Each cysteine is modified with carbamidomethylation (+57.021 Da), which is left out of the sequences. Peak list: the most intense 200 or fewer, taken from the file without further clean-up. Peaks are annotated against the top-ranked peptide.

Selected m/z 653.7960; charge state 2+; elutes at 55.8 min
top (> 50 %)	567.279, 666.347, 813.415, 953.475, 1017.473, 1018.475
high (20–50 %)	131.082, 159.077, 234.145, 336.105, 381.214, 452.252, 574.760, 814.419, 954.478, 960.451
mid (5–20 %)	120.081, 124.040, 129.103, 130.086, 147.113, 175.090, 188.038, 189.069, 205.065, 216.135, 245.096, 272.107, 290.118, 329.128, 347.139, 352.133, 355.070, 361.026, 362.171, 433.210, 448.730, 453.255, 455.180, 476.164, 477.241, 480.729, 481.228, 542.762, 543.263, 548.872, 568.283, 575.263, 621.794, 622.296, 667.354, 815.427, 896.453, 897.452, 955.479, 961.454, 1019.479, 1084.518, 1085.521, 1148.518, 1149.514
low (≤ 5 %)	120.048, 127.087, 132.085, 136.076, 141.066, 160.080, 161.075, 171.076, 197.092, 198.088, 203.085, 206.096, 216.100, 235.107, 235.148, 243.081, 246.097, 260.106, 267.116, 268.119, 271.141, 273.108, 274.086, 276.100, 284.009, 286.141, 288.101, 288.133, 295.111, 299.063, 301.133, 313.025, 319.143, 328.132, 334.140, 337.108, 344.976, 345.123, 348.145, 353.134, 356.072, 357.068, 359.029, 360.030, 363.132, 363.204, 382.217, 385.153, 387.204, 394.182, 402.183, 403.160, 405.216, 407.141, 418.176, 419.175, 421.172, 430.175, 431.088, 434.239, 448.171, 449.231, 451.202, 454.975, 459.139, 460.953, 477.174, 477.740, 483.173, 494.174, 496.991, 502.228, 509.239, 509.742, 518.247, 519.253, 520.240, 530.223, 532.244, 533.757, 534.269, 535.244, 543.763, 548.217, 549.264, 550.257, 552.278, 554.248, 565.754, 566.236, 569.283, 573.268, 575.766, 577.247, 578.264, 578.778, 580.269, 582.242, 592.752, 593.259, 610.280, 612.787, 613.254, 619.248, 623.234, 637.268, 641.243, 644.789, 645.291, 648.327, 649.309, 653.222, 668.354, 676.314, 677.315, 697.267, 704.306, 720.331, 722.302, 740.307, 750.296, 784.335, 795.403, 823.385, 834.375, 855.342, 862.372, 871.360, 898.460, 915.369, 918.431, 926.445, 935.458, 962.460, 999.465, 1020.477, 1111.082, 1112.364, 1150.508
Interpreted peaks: 120.081: Imm-F, 129.103: y1-18, 130.086: y1-17, 131.082: a2, 132.085: a2 M+1, 141.066: b2-18, 147.113: y1, 159.077: b2, 160.080: b2 M+1, 161.075: int. MG-28, 175.090: int. AM-28, 189.069: int. MG, 203.085: int. AM, 205.065: int. GM(ox), 216.135: y2-18, 234.145: y2, 235.107: int. FS, 235.148: y2 M+1, 260.106: int. AMG, 267.116: int. M(ox)F-28, 268.119: int. M(ox)F-28 M+1, 272.107: b3-18, 273.108: b3-18 M+1, 286.141: int. VDA, 290.118: b3, 295.111: int. M(ox)F, 319.143: a4, 329.128: b4-18, 334.140: int. DAF, 336.105: int. MGM(ox), 337.108: int. MGM(ox) M+1, 347.139: b4, 348.145: b4 M+1, 352.133: int. GM(ox)F, 353.134: int. GM(ox)F M+1, 362.171: int. FVD, 363.204: y3-18, 381.214: y3, 382.217: y3 M+1, 394.182: int. M(ox)FV, 407.141: int. AMGM(ox), 421.172: int. DAFS, 430.175: b5-64, 433.210: int. FVDA, 434.239: y4-18, 448.730: y8-64^2, 449.231: y8-64^2 M+1, 451.202: int. GM(ox)FV, 452.252: y4, 453.255: y4 M+1, 476.164: b5-18, 477.241: y9-64^2, 477.740: y9-64^2 M+1, 480.729: y8^2, 481.228: y8^2 M+1, 483.173: int. MGM(ox)F, 494.174: b5, 509.239: y9^2, 509.742: y9^2 M+1, 542.762: y10-64^2, 543.263: y10-64^2 M+1, 543.763: y10-64^2 M+2, 549.264: y5-18, 550.257: y5-17, 565.754: y10-18^2, 567.279: y5, 568.283: y5 M+1, 569.283: y5 M+2, 574.760: y10^2, 575.263: y10^2 M+1, 575.766: y10^2 M+2, 577.247: b6-64, 610.280: y11^2, 621.794: p-64^2, 622.296: p-64^2 M+1, 623.234: b6-18, 641.243: b6, 644.789: p-18^2, 645.291: p-18^2 M+1, 666.347: y6, 667.354: y6 M+1, 668.354: y6 M+2, 676.314: b7-64, 677.315: b7-64 M+1, 722.302: b7-18, 740.307: b7, 795.403: y7-18, 813.415: y7, 814.419: y7 M+1, 815.427: y7 M+2, 855.342: b8, 862.372: b9-64, 896.453: y8-64, 897.452: y8-64 M+1, 898.460: y8-64 M+2, 953.475: y9-64, 954.478: y9-64 M+1, 955.479: y9-64 M+2, 960.451: y8, 961.454: y8 M+1, 962.460: y8 M+2, 999.465: y9-18, 1017.473: y9, 1018.475: y9 M+1, 1019.479: y9 M+2, 1020.477: y9 M+3, 1084.518: y10-64, 1085.521: y10-64 M+1, 1148.518: y10, 1149.514: y10 M+1, 1150.508: y10 M+2
Peptide call: SAMGM(ox)FVDAFSK (99%)
Theoretical neutral mass: 1305.5733 Da | Source protein: Exocyst complex component 8 (EXOC8, Q8IYI6) | Position in protein: 495-506 | Organism: Homo sapiens | Precursor neutral mass: 1305.577 Da

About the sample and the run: The sample originates from Homo sapiens. The digesting enzyme was trypsin. The fragments were produced by HCD.